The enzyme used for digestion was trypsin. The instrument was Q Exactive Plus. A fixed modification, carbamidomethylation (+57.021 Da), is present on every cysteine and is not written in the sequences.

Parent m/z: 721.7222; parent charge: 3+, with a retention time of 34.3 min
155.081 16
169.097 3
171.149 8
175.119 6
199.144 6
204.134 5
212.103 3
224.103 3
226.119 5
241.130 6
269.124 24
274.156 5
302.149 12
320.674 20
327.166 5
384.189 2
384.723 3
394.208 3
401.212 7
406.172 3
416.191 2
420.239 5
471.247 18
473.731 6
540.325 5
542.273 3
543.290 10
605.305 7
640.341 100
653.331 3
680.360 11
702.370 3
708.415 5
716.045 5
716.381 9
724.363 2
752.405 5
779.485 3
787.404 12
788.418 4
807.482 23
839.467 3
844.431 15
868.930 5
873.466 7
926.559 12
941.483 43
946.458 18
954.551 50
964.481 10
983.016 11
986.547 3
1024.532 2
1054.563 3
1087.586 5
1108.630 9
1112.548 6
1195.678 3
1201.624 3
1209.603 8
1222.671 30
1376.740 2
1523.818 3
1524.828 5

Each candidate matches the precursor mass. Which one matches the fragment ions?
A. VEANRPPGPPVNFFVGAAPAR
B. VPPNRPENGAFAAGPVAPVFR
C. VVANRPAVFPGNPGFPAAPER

Answer: C
Ion matches (b and y): 1 for A, 1 for B and 23 for C.

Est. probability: 99%
Peak annotations: 155.081 int PG, 169.097 int PA, 171.149 a2, 175.119 y1, 199.144 b2, 212.103 int NP, 269.124 int PGN, 302.149 int FPG, 320.674 y6++, 384.189 y3-NH3, 394.208 y7++, 401.212 y3, 416.191 int FPGN, 471.247 y9++, 540.325 b5, 543.290 y5, 605.305 y12++, 640.341 y6, 680.360 b14-NH3++, 708.415 b7, 716.045 precursor-NH3+++, 716.381 precursor-NH3+++ isotope, 779.485 a8, 787.404 y7, 807.482 b8, 844.431 y8, 873.466 b18-NH3++, 926.559 a9, 941.483 y9, 954.551 b9, 983.016 y19++, 1108.630 b11, 1112.548 y11, 1209.603 y12, 1222.671 b12, 1376.740 b14, 1523.818 b15